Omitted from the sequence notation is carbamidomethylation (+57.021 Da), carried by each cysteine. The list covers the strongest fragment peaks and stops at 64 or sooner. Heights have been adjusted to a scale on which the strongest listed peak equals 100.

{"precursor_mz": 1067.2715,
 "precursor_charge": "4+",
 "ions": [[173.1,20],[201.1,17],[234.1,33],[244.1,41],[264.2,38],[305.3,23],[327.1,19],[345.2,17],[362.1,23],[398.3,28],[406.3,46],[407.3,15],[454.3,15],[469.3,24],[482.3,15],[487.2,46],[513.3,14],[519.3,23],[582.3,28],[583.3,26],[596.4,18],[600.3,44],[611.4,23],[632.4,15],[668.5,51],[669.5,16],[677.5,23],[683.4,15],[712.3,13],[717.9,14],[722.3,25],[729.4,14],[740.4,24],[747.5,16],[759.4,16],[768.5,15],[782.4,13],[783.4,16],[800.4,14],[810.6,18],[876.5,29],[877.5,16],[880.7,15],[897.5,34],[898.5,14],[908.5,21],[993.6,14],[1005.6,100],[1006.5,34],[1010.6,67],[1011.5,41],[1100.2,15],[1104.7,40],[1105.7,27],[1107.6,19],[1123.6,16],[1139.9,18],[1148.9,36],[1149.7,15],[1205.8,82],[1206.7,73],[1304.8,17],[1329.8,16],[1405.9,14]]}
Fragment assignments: no assignments
Call: no reliable match

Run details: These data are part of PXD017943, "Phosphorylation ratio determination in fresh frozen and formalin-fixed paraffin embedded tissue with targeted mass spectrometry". Sample organism: Homo sapiens. Conditions of this sample: material: formalin-fixed paraffin-embedded brain tissue; clinical group: glioblastoma multiforme. The instrument in this experiment was Orbitrap Fusion Lumos. MS2 resolution: low (0.5 m/z tolerance).